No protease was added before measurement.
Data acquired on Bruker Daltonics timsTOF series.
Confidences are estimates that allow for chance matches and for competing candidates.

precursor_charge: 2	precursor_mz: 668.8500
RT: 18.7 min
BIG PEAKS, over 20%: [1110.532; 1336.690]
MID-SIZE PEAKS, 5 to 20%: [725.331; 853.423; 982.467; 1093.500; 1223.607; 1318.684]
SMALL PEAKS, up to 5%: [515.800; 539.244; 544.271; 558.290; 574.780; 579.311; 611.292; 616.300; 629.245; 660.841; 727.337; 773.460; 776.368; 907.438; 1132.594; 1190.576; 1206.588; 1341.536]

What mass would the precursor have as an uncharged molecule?
Applying (m/z − 1.00728) × 2 yields 1335.685 Da.

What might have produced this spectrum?
  ILQEKNRYSW | 99%

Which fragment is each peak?
1336.690: p, 1110.532: y8, 1223.607: y9, 982.467: y7, 1093.500: y8-NH3, 853.423: y6, 725.331: y5, 1206.588: y9-NH3, 1132.594: b9, 558.290: b9-NH3^2, 611.292: y4

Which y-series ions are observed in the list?
y4, y5, y6, y7, y8 and y9.

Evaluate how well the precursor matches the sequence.
The calculated value is m/z 668.8540, and the resulting error is -6.0 ppm.

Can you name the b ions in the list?
b9.